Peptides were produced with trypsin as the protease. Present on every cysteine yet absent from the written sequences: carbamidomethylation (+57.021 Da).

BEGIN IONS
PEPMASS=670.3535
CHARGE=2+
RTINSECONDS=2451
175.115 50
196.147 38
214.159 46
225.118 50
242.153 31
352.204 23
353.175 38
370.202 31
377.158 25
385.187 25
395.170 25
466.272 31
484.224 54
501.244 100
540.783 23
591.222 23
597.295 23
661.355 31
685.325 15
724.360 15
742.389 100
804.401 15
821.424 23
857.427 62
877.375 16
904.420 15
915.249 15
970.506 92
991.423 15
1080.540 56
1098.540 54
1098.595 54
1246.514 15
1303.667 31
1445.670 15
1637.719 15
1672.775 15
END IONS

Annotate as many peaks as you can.
175.12,y1
214.16,a2
225.12,b2-NH3
242.15,b2
352.20,b3-H2O
353.18,b3-NH3
370.20,b3
466.27,b4-NH3
484.22,y4-NH3
501.24,y4
540.78,y10-H2O++
597.30,y5-NH3
661.36,p-H2O++
724.36,y7-H2O
742.39,y7
821.42,b8-H2O
857.43,y8
970.51,y9
1080.54,y10-H2O
1098.54,y10

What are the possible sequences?
QIQLDAGIPNDR 99%